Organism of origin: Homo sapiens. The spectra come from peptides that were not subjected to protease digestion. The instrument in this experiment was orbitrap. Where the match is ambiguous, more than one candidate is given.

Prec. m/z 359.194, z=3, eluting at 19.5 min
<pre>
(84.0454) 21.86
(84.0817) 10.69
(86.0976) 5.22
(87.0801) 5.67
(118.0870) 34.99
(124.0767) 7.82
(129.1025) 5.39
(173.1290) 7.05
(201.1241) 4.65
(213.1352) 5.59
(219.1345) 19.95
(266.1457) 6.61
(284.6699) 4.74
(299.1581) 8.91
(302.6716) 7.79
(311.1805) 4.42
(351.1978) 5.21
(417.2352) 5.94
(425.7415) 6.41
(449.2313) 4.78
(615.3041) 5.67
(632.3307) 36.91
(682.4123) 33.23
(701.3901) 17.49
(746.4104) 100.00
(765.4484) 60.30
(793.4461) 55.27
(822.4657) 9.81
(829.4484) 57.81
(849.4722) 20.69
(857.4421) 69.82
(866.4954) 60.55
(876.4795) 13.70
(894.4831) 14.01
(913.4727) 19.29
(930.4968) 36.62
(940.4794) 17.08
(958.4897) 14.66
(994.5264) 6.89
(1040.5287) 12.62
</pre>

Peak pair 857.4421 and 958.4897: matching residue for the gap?
The spacing comes out at 101.0476. That corresponds to threonine (T), residue mass 101.0477.

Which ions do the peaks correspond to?
y1 +V at 118.09, y2 +T at 219.13, y6 at 701.39, y6^2 at 351.20, b4^2 at 266.15, b5 +T at 632.33, b7 +PQ at 857.44, b8 +T at 958.49, y2-18 at 201.12, b3-64 at 311.18, b5-17 at 615.30, b7-64 at 793.45, b8-18 at 940.48, a7 at 829.45, a8 at 930.50, immonium Q-17 at 84.05

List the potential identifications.
RM[Oxidation]ARTPQTV
Confidence in the match: 0.98
Not ruled out: none in contention

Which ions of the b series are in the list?
b4, b5, b7 and b8.

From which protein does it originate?
Lanosterol 14-alpha demethylase (CYP51A1, Q16850), residues 388 to 396.

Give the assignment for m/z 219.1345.
Peak m/z 219.1345 -> y2: the last 2 residues (TV), charge 1+.

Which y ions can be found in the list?
y1, y2 and y6.